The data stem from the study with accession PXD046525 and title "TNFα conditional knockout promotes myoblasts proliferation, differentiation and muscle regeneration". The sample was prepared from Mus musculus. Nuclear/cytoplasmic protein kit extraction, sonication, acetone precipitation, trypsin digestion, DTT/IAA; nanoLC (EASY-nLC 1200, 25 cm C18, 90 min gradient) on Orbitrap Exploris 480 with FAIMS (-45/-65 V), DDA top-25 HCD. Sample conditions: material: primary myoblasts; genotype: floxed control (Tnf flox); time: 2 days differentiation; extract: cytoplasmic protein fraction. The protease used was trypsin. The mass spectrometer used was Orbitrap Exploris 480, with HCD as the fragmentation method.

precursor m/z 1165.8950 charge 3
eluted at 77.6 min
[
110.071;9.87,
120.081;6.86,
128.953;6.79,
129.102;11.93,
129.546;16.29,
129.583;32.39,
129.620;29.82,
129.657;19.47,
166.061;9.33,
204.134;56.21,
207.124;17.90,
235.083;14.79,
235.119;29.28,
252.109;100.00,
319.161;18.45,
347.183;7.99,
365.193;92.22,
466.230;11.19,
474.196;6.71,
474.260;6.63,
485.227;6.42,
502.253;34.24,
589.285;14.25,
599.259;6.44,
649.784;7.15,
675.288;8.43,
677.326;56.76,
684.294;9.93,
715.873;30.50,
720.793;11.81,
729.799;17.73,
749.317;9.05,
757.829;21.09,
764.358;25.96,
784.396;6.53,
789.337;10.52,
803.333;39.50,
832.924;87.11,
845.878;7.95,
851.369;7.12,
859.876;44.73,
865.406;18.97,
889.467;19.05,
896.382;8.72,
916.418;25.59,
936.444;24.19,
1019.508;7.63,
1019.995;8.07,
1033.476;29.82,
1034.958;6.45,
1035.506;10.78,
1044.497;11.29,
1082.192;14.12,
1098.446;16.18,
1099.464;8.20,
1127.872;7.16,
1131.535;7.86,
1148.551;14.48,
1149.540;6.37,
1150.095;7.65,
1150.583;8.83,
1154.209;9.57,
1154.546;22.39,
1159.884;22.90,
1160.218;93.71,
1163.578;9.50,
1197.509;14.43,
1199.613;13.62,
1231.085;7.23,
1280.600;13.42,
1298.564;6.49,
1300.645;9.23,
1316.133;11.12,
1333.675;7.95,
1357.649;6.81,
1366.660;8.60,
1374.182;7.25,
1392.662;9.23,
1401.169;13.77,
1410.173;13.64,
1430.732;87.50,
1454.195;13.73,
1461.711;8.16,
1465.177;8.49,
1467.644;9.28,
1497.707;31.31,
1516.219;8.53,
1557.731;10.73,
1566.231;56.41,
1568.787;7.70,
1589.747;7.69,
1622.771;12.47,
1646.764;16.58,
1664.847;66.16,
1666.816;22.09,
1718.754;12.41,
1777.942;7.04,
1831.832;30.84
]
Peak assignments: y(2) +GK (204.13) | y(3) +D (319.16) | y(4) +F (466.23) | y(6) +PN (677.33) | y(7) +S (764.36) | y(8) +T (865.41) | y(9) +A (936.44) | y(10) +V (1035.51) | y(11) +Q (1163.58) | y(13) +GL (1333.68) | y(14) +P (1430.73) | y(14)^2 (715.87) | y(15)^2 +H (784.40) | y(16) +P (1664.85) | y(16)^2 (832.92) | y(17)^2 +L (889.47) | y(22)^2 (1199.61) | y(24)^2 +SD (1300.65) | y(25)^2 +F (1374.18) | y(26)^2 +C(+57.02) (1454.20) | y(27)^2 +S (1497.71) | y(28)^2 +H (1566.23) | y(28)^3 (1044.50) | y(29)^2 +I (1622.77) | y(29)^3 (1082.19) | y(30)^3 +H (1127.87) | b(2) +NH (252.11) | b(3) +I (365.19) | b(4) +H (502.25) | b(5) +S (589.29) | b(6) +C(+57.02) (749.32) | b(7) +F (896.38) | b(9) +SD (1098.45) | b(10) +V (1197.51) | b(10)^2 (599.26) | b(11) +T (1298.56) | b(11)^2 (649.78) | b(12)^2 +C(+57.02) (729.80) | b(13)^2 +F (803.33) | b(14) +L (1718.75) | b(14)^2 (859.88) | b(15) +L (1831.83) | b(15)^2 (916.42) | b(17)^2 +PH (1033.48) | b(21)^2 (1231.09) | b(23)^2 +VA (1316.13) | b(24)^2 +T (1366.66) | b(25)^2 +S (1410.17) | b(29)^2 (1646.76) | y(1)-H2O (129.10) | y(28)-NH3^2 (1557.73) | b(2)-NH3 (235.08) | b(3)-H2O (347.18) | b(4)-NH3 (485.23) | b(12)-H2O^2 (720.79) | b(14)-NH3^2 (851.37) | b(24)-H2O^2 (1357.65) | b(25)-H2O^2 (1401.17) | a(4) (474.26) | p-H2O^3 (1159.88) | p-NH3^3 (1160.22) | int(PH-CO) (207.12) | int(PH) (235.12) | int(PNFD) (474.20) | immonium H (110.07) | immonium F (120.08)
Possible sequences: {"NHIHSC(+57.02)FSDVTC(+57.02)FLLPHPGLQVATSPNFDGK": "99%"}
Modifications: carbamidomethylation on C6 and carbamidomethylation on C12
Theoretical neutral mass: 3494.6500 Da
Precursor error: +3.8 ppm
Matched intensity: 80%
Source protein: Atlastin-3 (Atl3, Q91YH5)